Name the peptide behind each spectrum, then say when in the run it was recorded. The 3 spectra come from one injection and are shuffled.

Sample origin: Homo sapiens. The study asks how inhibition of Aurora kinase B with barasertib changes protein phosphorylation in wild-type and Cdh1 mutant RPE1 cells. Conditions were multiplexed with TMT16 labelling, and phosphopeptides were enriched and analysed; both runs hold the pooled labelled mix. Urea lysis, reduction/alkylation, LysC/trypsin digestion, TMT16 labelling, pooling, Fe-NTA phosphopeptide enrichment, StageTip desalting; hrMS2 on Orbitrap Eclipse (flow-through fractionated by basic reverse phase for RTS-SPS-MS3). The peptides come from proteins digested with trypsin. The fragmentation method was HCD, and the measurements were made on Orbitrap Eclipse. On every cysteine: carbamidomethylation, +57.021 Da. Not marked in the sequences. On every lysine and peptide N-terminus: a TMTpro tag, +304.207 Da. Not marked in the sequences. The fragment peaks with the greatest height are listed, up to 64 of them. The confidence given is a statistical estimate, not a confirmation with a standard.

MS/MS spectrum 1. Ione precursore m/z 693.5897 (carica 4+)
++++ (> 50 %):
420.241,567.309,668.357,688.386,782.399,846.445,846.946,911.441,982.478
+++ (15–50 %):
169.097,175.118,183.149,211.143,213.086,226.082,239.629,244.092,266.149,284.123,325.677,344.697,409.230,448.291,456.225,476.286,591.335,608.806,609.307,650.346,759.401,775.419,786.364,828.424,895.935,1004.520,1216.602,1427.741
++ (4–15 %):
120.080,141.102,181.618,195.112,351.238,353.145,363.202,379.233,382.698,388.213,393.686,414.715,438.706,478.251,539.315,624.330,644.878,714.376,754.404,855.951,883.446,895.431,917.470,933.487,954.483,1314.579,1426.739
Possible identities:
1. DFTNEAPPAPLPDASASPLS[+79.9663]PHR, probability 99%
Peak labels: 120.080 -> Imm-F; 141.102 -> int(AP-CO); 169.097 -> int(AP); 175.118 -> y1; 183.149 -> int(PL-CO); 195.112 -> int(PP); 211.143 -> int(PL); 213.086 -> int(PD); 226.082 -> int(NE-H2O); 239.629 -> y4-H3PO4 2+; 244.092 -> int(NE); 266.149 -> int(APP); 284.123 -> int(PDA); 344.697 -> y6-H3PO4 2+; 363.202 -> int(PPAP); 379.233 -> int(PAPL); 388.213 -> y7-H3PO4 2+; 393.686 -> y6 2+; 409.230 -> y3; 420.241 -> b1; 476.286 -> int(PPAPL); 478.251 -> y4-H3PO4; 539.315 -> a2; 567.309 -> b2; 591.335 -> y5-H3PO4; 608.806 -> y12-H3PO4 2+; 609.307 -> y12-H3PO4 2+ iso1; 650.346 -> b3-H2O; 668.357 -> b3; 688.386 -> y6-H3PO4; 754.404 -> a4; 775.419 -> y7-H3PO4; 782.399 -> b4; 786.364 -> y6; 883.446 -> a5; 895.431 -> y17 2+; 895.935 -> y17 2+ iso1; 911.441 -> b5; 933.487 -> y9-H3PO4; 954.483 -> a6; 982.478 -> b6; 1004.520 -> y10-H3PO4; 1216.602 -> y12-H3PO4; 1314.579 -> y12; 1426.739 -> y14-H3PO4; 1427.741 -> y14-H3PO4 iso1
Retention time: 66.5 min

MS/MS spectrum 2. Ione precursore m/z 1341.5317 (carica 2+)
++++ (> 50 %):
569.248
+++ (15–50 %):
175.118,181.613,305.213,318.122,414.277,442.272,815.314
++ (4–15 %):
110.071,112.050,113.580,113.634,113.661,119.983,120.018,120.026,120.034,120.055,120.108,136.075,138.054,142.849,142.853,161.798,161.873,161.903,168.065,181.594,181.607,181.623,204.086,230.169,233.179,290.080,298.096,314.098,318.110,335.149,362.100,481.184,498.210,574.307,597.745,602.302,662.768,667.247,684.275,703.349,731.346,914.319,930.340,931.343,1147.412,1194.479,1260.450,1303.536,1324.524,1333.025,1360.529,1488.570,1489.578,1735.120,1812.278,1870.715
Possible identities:
1. HCECSTDEVNSEDMDAYCR, probability 99%
Peak labels: 110.071 -> Imm-H; 136.075 -> Imm-Y; 175.118 -> y1; 290.080 -> int(CE); 305.213 -> tag ion; 318.110 -> int(MDA); 318.122 -> y2-NH3; 335.149 -> y2; 362.100 -> int(DMD); 414.277 -> a1; 442.272 -> b1; 481.184 -> y3-NH3; 498.210 -> y3; 569.248 -> y4; 574.307 -> a2; 602.302 -> b2; 667.247 -> y5-NH3; 684.275 -> y5; 703.349 -> a3; 731.346 -> b3; 815.314 -> y6; 930.340 -> y7; 931.343 -> y7 iso1; 1194.479 -> b7; 1260.450 -> y10; 1488.570 -> y12; 1489.578 -> y12 iso1
Retention time: 13.7 min

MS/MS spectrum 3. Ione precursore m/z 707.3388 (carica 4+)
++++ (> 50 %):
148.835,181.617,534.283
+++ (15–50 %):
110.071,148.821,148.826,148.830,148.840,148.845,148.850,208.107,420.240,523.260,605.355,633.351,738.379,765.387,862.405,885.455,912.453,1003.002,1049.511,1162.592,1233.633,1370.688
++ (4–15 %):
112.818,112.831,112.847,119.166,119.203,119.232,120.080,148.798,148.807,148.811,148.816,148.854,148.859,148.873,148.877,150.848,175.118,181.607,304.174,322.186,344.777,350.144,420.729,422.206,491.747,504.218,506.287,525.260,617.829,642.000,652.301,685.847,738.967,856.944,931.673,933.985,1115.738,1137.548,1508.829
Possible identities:
1. DNVCS[+79.9663]PGGATIHALHFLESGGFR, probability 99%
Peak labels: 110.071 -> Imm-H; 120.080 -> Imm-F; 175.118 -> y1; 304.174 -> y2-H2O; 322.186 -> y2; 420.240 -> b1; 506.287 -> a2; 523.260 -> y5; 525.260 -> y9 2+; 534.283 -> b2; 605.355 -> a3; 633.351 -> b3; 652.301 -> y6; 685.847 -> y12 2+; 765.387 -> y7; 856.944 -> y16 2+; 862.405 -> b5-H3PO4; 885.455 -> y17 2+; 912.453 -> y8; 933.985 -> y18 2+; 1049.511 -> y9; 1162.592 -> y10; 1233.633 -> y11; 1370.688 -> y12
Retention time: 96.2 min